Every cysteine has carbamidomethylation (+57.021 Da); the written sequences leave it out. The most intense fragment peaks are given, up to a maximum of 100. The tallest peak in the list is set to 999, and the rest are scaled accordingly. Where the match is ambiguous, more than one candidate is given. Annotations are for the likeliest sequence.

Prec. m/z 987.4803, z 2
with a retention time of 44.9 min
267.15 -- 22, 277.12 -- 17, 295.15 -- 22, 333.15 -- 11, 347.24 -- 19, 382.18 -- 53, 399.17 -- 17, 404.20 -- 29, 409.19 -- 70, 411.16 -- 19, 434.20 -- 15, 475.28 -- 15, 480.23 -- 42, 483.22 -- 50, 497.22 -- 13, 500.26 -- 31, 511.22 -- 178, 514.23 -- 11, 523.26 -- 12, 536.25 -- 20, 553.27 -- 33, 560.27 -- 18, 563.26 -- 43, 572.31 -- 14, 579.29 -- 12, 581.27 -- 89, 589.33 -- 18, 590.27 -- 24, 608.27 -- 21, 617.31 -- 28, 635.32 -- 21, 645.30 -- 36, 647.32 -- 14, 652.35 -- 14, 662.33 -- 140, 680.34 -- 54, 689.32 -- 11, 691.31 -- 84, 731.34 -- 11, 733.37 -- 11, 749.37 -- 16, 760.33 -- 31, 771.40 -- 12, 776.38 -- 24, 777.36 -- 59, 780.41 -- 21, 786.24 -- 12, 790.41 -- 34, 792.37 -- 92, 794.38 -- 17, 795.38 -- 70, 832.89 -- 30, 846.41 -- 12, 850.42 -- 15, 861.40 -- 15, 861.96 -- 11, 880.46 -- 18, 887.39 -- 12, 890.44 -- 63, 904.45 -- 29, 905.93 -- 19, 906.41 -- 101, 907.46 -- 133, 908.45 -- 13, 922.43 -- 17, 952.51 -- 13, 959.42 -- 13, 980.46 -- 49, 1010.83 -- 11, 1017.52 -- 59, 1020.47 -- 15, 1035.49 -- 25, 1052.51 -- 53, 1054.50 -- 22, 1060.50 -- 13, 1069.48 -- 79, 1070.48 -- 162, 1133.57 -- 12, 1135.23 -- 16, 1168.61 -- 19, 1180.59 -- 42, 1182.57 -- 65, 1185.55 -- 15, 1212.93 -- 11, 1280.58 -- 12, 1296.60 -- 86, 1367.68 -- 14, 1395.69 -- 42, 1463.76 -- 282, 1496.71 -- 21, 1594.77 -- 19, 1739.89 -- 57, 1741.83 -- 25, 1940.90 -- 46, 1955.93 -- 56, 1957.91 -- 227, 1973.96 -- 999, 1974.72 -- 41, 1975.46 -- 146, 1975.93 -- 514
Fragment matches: 589.33: y(5), 904.45: y(8), 1017.52: y(9), 1180.59: y(10), 1463.76: y(13), 382.18: b(3), 511.22: b(4), 608.27: b(5), 794.38: b(7), 1185.55: b(10), 572.31: y(5)-NH3, 771.40: y(7)-H2O, 500.26: y(9)-H2O 2+, 590.27: b(5)-H2O, 1052.51: b(9)-H2O, 483.22: a(4), 1973.96: prec
Ranking:
1. YAFEPSVYLDAENQLSK (confidence 99%)
Modified residues: none; Theoretical neutral mass: 1972.9418 Da; Error: +2.1 ppm; Explained intensity: 34%; Measured neutral mass: 1972.946 Da
Probable second peptide in the scan: FFNATVNLYNTTWNDR (2+, m/z 988.47): 409.19: b(3), 480.23: b(4), 691.31: y(5), 792.37: y(6), 906.41: y(7), 1296.60: y(10), 1496.71: y(12)

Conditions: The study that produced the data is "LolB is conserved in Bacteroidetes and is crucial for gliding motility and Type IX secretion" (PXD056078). Species sampled: Flavobacterium johnsoniae. Proteins were subjected to digestion with trypsin. Which instrument? timsTOF Pro.